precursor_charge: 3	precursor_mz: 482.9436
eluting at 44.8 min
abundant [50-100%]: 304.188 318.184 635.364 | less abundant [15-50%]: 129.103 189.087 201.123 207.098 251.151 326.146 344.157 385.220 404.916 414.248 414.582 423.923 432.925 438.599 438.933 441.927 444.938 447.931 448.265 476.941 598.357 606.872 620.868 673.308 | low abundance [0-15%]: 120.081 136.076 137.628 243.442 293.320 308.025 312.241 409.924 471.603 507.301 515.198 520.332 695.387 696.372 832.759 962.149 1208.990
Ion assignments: {"189.09": "y2-H2O+", "201.12": "a2+", "207.10": "y2+", "318.18": "b5++", "326.15": "y3-H2O+", "344.16": "y3+", "385.22": "b3+", "476.94": "prec-H2O+++", "507.30": "QKLH internal", "520.33": "LRIH internal", "620.87": "b10++", "635.36": "b5+", "695.39": "y6-H2O+", "696.37": "y6-NH3+"}
Possible sequences:
- DLRIHVQKLHTS - 90%
Mods: none
Elemental formula: C63H107N21O18
Theoretical neutral mass: 1445.8103 Da
Matched intensity: 42%
Source protein: Transcriptional repressor CTCFL-like (LOC113503682, A0A7E5WLA4)
Protein positions: 368-379
Protein's organism: Trichoplusia ni
Residues whose order the peaks leave open: D1-R3, I4-H5, V6-L9, T11-S12

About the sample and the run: The biological material was derived from Trichoplusia ni. Sample details: strain: High Five cells; material: purified recombinant human UBR4/KCMF1/CALM1 complex with copurified insect proteins; extract: HisTrap affinity and size-exclusion purification. Digestion enzyme: Asp-N. Mass spectrometer: Orbitrap Exploris 480. Fragmentation method: HCD.